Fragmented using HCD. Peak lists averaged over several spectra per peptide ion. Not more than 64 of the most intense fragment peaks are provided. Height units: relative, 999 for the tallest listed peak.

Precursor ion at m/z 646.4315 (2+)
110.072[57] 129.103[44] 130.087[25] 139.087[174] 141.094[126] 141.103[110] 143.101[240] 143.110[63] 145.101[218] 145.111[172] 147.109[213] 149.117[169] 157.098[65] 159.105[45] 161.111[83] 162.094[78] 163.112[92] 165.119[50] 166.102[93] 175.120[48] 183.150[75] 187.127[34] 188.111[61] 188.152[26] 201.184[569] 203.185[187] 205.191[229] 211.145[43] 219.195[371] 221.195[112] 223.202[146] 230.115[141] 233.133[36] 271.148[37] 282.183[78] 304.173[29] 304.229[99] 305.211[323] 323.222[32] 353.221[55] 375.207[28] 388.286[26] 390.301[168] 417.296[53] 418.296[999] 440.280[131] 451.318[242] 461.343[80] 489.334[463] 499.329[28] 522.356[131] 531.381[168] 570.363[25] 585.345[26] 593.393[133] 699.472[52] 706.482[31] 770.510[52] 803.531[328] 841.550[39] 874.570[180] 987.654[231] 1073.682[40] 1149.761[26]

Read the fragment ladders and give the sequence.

The uncharged mass of the precursor at m/z 646.4315 (2+) is 1290.848 Da.

The y ions, taken from the C-terminus, build up from water plus a proton (19.018):
y1 451.318: +432.300 = K(+304.21)
y2 522.356: +71.038 = A
y3 593.393: +71.037 = A
y4 706.482: +113.089 = L/I
y5 803.531: +97.049 = P
y6 874.570: +71.039 = A
From the last y ion to the whole peptide (MH+): 417.29 = L/I with the terminal +304.21

b ladder, starting at 1.007 for a proton, read from the N-terminus:
b1 418.296: +417.289 = L/I with the terminal +304.21
b2 489.334: +71.038 = A
b4 699.472: +210.138 = a gap (could be L/I + P, in either order)
b5 770.510: +71.038 = A
b6 841.550: +71.040 = A
From the final b ion to the full peptide (MH+, water subtracted): 432.30 = K(+304.21)

We match the spectrum to [+304.2054]-LAPIAAK[+304.2054], calculated mass 1290.848 Da. These steps cannot tell L from I.

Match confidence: 99%
Peak identities:
418.296 b1
489.334 b2
803.531 y5
305.211 cleaved tag
451.318 y1
874.570 y6
390.301 a1
593.393 y3
522.356 y2
461.343 a2
282.183 API internal
353.221 APIA internal
699.472 b4
770.510 b5
841.550 b6
706.482 y4